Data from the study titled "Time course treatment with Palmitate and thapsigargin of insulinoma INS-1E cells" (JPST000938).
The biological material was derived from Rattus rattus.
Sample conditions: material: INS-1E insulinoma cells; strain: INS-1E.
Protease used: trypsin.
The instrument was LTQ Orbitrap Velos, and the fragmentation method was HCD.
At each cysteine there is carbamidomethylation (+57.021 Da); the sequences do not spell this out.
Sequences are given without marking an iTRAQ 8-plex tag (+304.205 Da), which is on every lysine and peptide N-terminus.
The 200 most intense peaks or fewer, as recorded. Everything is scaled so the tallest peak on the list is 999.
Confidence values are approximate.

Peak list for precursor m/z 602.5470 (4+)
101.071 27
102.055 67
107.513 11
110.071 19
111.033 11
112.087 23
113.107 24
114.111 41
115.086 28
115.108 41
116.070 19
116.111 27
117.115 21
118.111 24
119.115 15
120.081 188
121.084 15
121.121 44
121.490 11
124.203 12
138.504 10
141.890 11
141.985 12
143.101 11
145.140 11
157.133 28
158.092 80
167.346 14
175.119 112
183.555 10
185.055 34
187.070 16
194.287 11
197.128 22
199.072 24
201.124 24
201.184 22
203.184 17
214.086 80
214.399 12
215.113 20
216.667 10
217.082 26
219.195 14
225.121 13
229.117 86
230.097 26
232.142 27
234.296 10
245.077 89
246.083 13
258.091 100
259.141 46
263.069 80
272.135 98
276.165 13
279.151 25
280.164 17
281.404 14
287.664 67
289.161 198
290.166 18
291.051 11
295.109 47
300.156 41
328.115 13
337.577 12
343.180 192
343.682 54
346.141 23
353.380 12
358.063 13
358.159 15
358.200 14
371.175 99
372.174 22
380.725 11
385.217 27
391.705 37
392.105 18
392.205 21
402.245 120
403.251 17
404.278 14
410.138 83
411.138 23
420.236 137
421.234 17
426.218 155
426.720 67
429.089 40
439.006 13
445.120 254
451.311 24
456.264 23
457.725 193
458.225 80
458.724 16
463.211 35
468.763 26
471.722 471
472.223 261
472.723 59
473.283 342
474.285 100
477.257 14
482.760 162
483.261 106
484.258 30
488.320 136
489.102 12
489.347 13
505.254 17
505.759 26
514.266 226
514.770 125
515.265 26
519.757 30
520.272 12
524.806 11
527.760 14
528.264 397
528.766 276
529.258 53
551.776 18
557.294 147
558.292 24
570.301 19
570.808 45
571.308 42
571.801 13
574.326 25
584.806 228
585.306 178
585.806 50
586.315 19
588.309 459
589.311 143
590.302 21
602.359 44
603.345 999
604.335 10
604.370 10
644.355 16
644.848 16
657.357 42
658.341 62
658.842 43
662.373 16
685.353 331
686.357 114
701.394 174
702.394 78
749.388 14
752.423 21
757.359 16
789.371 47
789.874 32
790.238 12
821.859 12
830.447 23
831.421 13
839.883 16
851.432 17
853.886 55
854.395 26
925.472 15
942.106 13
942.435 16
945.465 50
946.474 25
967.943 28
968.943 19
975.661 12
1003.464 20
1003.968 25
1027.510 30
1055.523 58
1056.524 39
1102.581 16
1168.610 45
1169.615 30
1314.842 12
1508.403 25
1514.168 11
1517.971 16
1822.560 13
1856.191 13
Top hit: DHQPCIIFM(+15.99)DEIDAIGGR
Posterior probability: 0.99
Formula: C96[13C]7H163N28[15N]O33S2
Error: -1.1 ppm
From protein: 26S proteasome regulatory subunit 10B (Psmc6, A6KDZ6)
Protein positions: 238-255
Measured neutral mass: 2406.159 Da
Stretches of unproven order: none
Interpreted peaks: 101.071 imm. Q; 102.055 imm. E; 110.071 imm. H; 112.087 imm. R-NH3; 113.107 tag reporter; 114.111 tag reporter; 115.108 tag reporter; 116.111 tag reporter; 117.115 tag reporter; 118.111 tag reporter; 119.115 tag reporter; 121.121 tag reporter; 158.092 y1-NH3; 175.119 y1; 187.070 internal DA; 201.124 internal ID-CO; 215.113 y2-NH3; 217.082 internal DE-CO; 229.117 internal ID; 230.097 internal PC-CO; 232.142 y2; 245.077 internal DE; 246.083 internal DE isotope; 258.091 internal PC; 263.069 internal M(+15.99)D; 272.135 y3-NH3; 279.151 b2(2+); 289.161 y3; 290.166 y3 isotope; 295.109 internal FM(+15.99); 300.156 internal IDA; 343.180 b3(2+); 343.682 b3(2+) isotope; 358.159 internal DEI; 371.175 internal PCI; 372.174 internal PCI isotope; 385.217 y4-NH3; 391.705 b4(2+); 392.105 internal M(+15.99)DE; 392.205 b4(2+) isotope; 402.245 y4; 403.251 y4 isotope; 410.138 internal FM(+15.99)D; 411.138 internal FM(+15.99)D isotope; 420.236 b1; 421.234 b1 isotope; 463.211 b5-NH3(2+); 471.722 b5(2+); 472.223 b5(2+) isotope; 472.723 b5(2+) 2nd isotope; 473.283 y5; 474.285 y5 isotope; 484.258 internal PCII; 519.757 b6-NH3(2+); 528.264 b6(2+); 528.766 b6(2+) isotope; 529.258 b6(2+) 2nd isotope; 557.294 b2; 558.292 b2 isotope; 570.301 y6-H2O; 584.806 b7(2+); 585.306 b7(2+) isotope; 585.806 b7(2+) 2nd isotope; 586.315 b7(2+) 3rd isotope; 588.309 y6; 589.311 y6 isotope; 657.357 a3; 658.341 b8(2+); 658.842 b8(2+) isotope; 685.353 b3; 686.357 b3 isotope; 701.394 y7; 702.394 y7 isotope; 789.371 b10(2+); 789.874 b10(2+) isotope; 830.447 y8; 853.886 b11(2+); 854.395 b11(2+) isotope; 945.465 y9; 946.474 y9 isotope; 967.943 b13(2+); 1003.464 b14(2+); 1003.968 b14(2+) isotope; 1055.523 b6; 1056.524 b6 isotope; 1168.610 b7; 1169.615 b7 isotope